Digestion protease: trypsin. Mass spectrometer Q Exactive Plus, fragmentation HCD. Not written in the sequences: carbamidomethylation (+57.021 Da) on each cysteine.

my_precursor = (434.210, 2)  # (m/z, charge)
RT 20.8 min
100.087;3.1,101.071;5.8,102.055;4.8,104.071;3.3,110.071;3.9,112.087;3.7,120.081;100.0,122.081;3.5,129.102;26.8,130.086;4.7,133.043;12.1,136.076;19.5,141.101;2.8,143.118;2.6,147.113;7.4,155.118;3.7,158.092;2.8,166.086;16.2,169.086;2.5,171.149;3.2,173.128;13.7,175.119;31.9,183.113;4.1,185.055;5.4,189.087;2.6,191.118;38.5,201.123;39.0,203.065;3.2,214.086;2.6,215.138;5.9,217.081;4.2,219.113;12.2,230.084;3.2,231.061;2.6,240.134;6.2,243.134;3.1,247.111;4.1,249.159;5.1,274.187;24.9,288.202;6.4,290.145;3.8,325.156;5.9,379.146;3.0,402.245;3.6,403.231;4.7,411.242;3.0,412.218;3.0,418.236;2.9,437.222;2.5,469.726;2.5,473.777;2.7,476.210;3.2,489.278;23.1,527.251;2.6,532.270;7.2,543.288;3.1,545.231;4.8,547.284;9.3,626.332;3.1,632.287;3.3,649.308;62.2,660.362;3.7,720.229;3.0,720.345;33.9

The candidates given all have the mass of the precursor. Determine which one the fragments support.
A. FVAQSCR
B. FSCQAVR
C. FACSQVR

The answer is C. Matched b and y ions by option: 2 for A, 3 for B and 9 for C.

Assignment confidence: 0.99
Identified fragments:
  175.12 y1
  274.19 y2
  402.25 y3
  489.28 y4
  649.31 y5
  325.16 y5^2
  720.35 y6
  219.11 b2
  379.15 b3
  158.09 y1-NH3
  632.29 y5-NH3
  191.12 a2
  101.07 Q immonium
  112.09 R-NH3 immonium
  120.08 F immonium
  133.04 C(cam) immonium